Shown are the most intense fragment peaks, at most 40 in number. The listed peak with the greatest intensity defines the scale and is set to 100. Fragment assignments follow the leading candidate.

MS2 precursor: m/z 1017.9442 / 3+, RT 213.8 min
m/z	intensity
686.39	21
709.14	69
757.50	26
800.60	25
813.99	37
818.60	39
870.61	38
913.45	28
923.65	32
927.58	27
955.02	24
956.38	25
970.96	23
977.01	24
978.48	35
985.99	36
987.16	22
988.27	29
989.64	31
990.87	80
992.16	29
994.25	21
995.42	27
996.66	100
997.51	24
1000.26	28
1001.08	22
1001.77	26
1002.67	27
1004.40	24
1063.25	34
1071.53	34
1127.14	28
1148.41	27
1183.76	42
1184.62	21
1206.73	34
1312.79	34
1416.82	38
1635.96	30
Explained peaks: y3 (686.39), b10++ (709.14), b3 or b11++ (757.50), b12++ (813.99), y12++ (818.60), b13++ (870.61), y14++ (923.65), y5 (927.58), b15++ (956.38), b17++ (1063.25), b18++ (1127.14), y19++ (1148.41), b19++ (1183.76), b8 (1206.73), y9 (1312.79), b10 (1416.82), y12 (1635.96)
Best hit: [TMT6plex]-GK[TMT6plex]LPPGPTPLPIIGNTLQIYM[Oxidation]K[TMT6plex] (fairly confident)
PTMs: a TMT 6/10/11-plex tag on the N-terminus, a TMT 6/10/11-plex tag on K2, oxidation on M21 and a TMT 6/10/11-plex tag on K22
Formula: C134[13C]12H242N29[15N]3O35S
Intensity explained: 44%
Protein match: Cytochrome P450 2C11 (Cyp2c11, P08683)
Precursor neutral mass: 3050.811 Da

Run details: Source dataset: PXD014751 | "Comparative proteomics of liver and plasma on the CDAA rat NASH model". Species sampled: Rattus norvegicus. Conditions of this sample: strain: Han Wistar (RjHan:WI); time: 12 weeks on diet; diet: CDAA and CSAA animals mixed in one TMT plex. The digestion used trypsin. MS/MS on Orbitrap Fusion Lumos, fragmentation by CID. Fragments were measured at unit resolution, so match them within 0.5 m/z.